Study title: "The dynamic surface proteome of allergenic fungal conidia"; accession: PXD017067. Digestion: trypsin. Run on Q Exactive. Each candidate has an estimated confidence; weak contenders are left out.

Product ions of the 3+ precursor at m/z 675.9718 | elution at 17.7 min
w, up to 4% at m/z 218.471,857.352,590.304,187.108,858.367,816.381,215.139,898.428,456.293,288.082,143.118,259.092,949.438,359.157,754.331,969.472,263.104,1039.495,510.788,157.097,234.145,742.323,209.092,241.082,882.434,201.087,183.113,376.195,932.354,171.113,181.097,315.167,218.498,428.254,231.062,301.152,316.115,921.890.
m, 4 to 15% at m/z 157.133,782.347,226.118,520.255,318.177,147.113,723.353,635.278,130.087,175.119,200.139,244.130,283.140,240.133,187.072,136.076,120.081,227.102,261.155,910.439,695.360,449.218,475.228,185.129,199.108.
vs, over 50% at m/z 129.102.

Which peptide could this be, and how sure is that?
LAKDDGEEEEKFDAMGNK
Confidence: 99%

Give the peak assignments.
imm(F) at 120.081 | y1-H2O at 129.102 | y1-NH3 at 130.087 | y1 at 147.113 | a2 at 157.133 | b2 at 185.129 | y2-NH3 at 244.130 | y2 at 261.155 | internal DDG at 288.082 | y3-NH3 at 301.152 | internal AKD at 315.167 | internal GEE at 316.115 | y3 at 318.177 | internal KDD at 359.157 | b4 at 428.254 | y4 at 449.218 | y5 at 520.255 | y6 at 635.278 | y13 2+ at 742.323 | y7 at 782.347 | y15 2+ at 857.352 | y8 at 910.439 | y9 at 1039.495